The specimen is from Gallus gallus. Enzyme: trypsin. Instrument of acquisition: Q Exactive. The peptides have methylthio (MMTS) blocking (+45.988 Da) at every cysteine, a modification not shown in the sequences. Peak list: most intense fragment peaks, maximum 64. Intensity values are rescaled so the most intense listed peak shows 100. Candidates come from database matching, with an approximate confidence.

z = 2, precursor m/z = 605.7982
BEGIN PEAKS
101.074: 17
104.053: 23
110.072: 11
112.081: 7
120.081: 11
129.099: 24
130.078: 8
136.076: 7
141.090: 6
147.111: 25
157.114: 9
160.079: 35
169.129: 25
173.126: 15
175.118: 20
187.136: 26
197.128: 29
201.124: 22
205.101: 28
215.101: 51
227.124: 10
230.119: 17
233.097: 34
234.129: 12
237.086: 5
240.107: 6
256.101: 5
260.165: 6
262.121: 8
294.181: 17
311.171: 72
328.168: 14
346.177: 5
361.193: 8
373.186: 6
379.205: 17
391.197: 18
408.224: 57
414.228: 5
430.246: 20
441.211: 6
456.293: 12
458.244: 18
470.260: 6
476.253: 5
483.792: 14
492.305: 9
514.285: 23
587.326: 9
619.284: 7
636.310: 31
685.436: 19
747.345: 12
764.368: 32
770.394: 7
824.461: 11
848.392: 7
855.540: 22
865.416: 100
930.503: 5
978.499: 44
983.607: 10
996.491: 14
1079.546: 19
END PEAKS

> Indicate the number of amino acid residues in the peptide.
The peptide has 10 residues.

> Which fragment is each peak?
mz,ion
175.118,y1 +R
379.205,y3 +FG
636.310,y5 +QE
764.368,y6 +Q
865.416,y7 +T
978.499,y8 +I
1079.546,y9 +T
233.097,b2 +MT
346.177,b3 +I
619.284,y5-NH3
747.345,y6-NH3
848.392,y7-NH3
328.168,b3-H2O
205.101,a2
104.053,immonium M
120.081,immonium F

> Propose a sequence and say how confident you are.
1) MTITQQEFGR	firm

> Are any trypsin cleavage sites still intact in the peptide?
The peptide contains none.

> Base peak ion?
The ion y7 accounts for m/z 865.416: the last 7 residues (TQQEFGR), charge 1+.

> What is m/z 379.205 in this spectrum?
Ion y3 is the peak at m/z 379.205: the last 3 residues (FGR), charge 1+.

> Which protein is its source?
26S proteasome non-ATPase regulatory subunit 4 (PSMD4, A0A8V1AF05), residues 238 to 247 (not unique: other genes encoding it, 1).